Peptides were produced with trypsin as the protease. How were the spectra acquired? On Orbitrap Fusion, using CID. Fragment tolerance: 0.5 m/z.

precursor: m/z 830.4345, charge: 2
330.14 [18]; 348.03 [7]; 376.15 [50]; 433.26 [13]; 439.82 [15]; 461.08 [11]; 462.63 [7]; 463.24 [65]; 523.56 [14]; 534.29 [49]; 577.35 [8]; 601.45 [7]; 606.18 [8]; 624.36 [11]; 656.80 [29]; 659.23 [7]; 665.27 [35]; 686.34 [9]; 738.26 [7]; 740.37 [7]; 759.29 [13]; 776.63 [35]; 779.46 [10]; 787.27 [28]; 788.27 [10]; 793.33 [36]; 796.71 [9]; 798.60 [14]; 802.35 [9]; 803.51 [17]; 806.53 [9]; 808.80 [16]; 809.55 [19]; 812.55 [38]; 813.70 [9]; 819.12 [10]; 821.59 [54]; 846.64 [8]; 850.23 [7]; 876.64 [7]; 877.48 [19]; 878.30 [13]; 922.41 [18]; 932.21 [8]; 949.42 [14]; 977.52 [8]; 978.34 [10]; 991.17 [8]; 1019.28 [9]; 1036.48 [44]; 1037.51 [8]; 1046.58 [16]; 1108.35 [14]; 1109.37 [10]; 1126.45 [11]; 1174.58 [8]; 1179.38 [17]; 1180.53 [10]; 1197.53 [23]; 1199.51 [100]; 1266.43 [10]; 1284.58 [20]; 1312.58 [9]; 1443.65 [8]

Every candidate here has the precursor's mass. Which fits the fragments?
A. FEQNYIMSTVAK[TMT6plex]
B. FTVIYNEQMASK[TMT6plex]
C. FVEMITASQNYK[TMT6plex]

(B)

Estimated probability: 99%
Fragment ions: y1 = 376.15; y2 = 463.24; y3 = 534.29; y4 = 665.27; y5 = 793.33; y6 = 922.41; y7 = 1036.48; y8 = 1199.51; y9 = 1312.58; y9++ = 656.80; b3 = 348.03; b4 = 461.08; b5 = 624.36; b6 = 738.26; b9 = 1126.45; b10 = 1197.53; b11 = 1284.58; b3-H2O = 330.14; b5-H2O = 606.18; b7-NH3 = 850.23; b8-NH3 = 978.34; b11-H2O = 1266.43; a4 = 433.26; precursor-H2O++ = 821.59; y7 13C = 1037.51